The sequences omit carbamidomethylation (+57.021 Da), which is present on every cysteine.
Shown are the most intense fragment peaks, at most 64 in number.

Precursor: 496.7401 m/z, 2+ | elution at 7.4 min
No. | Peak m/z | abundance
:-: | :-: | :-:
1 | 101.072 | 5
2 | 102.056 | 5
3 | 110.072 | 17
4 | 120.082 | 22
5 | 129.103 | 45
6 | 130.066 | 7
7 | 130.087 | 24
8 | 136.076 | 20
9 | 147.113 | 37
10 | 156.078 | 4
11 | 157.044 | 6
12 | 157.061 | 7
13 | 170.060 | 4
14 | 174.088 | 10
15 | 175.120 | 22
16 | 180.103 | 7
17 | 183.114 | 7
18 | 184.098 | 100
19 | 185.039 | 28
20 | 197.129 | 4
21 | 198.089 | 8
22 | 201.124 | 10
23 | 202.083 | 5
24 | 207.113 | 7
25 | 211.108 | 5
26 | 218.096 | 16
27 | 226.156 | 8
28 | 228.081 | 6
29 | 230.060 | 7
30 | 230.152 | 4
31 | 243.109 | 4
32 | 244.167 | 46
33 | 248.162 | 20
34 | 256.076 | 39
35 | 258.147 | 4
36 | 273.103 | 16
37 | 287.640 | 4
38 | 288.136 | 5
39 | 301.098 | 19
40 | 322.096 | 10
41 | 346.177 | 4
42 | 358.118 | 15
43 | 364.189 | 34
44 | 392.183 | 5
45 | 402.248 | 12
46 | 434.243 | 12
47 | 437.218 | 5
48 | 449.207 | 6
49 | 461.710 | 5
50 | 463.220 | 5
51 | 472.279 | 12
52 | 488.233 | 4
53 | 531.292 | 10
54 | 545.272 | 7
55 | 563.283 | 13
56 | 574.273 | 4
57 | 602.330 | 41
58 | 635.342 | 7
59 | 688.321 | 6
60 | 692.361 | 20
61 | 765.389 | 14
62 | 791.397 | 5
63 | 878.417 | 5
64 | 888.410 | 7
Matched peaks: 147.113: y(1)+ +K | 248.162: y(2)+ +T | 434.243: y(3)+ +W | 563.283: y(4)+ +E | 791.397: y(5)+ +K(succ) | 202.083: b(2)+ +NS | 129.103: y(1)-H2O+ | 130.087: y(1)-NH3+ | 230.152: y(2)-H2O+ | 545.272: y(4)-H2O+ | 174.088: a(2)+ | 102.056: Imm-E
Peptide: NSK(succ)EWTK
Assignment confidence: 99%
PTMs: succinylation on K3
Elemental formula: C43H65N11O16
Calculated monoisotopic mass: 991.4611 Da
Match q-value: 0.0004
From protein: Glycogen phosphorylase, brain form (Pygb, Q8CI94)
Species: Mus musculus
Neutral mass: 991.466 Da
Stretches of unproven order: N1-S2

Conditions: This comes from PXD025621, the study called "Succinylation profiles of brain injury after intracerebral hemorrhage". The biological material was derived from Mus musculus. Sample conditions: strain: C57BL/6; material: brain tissue; treatment: sham (saline injection); time: 3 days after surgery; extract: succinyllysine-enriched peptides. Digest: trypsin. The fragmentation method was HCD, and the measurements were made on Q Exactive HF.